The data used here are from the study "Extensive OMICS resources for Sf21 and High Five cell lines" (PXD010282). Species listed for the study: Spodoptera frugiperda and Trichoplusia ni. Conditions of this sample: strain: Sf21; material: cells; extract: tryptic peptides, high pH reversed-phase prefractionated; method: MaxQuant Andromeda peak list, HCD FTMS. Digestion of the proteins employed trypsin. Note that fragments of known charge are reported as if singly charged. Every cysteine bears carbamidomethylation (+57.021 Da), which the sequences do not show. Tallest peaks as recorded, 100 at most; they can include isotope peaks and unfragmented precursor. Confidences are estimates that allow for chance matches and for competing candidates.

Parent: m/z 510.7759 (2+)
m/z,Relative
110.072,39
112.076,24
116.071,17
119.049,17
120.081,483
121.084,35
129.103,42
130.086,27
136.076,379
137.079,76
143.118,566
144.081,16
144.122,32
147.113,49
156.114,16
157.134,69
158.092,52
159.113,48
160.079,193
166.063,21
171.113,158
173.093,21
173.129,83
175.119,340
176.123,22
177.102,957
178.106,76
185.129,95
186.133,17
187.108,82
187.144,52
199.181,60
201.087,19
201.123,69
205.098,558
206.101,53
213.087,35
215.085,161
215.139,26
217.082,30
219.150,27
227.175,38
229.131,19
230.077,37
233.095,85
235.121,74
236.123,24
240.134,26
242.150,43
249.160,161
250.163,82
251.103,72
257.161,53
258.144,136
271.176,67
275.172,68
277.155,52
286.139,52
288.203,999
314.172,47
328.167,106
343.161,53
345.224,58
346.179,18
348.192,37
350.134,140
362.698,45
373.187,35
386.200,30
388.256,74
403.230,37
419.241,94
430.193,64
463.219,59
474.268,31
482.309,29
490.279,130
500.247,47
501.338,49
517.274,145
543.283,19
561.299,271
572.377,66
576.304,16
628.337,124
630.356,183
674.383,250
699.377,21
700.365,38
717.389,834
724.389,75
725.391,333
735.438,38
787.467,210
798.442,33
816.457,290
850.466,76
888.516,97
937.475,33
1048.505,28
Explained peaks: 175.119 -> y1+, 288.203 -> y2+, 403.230 -> y3+, 517.274 -> y4+, 630.356 -> y5+, 717.389 -> y6+, 816.457 -> y7+, 205.098 -> b2+, 158.092 -> y1-NH3+, 271.176 -> y2-NH3+, 386.200 -> y3-NH3+, 500.247 -> y4-NH3+, 699.377 -> y6-H2O+, 700.365 -> y6-NH3+, 798.442 -> y7-H2O+, 373.187 -> b4-H2O+, 177.102 -> a2+, 159.113 -> internal-VS-CO, 173.129 -> internal-SI-CO, 187.108 -> internal-VS, 201.123 -> internal-SI, 230.077 -> internal-ND, 343.161 -> internal-IND, 430.193 -> internal-SIND, 120.081 -> imm(F), 121.084 -> imm(F) 13C, 176.123 -> y1+ 13C, 178.106 -> a2+ 13C, 206.101 -> b2+ 13C
First choice: GFVSINDIR [very high, 99%]
Mods: none
Theoretical neutral mass: 1019.5400 Da
Intensity explained: 50%
Neutral mass: 1019.537 Da
Residues whose order the peaks leave open: G1-F2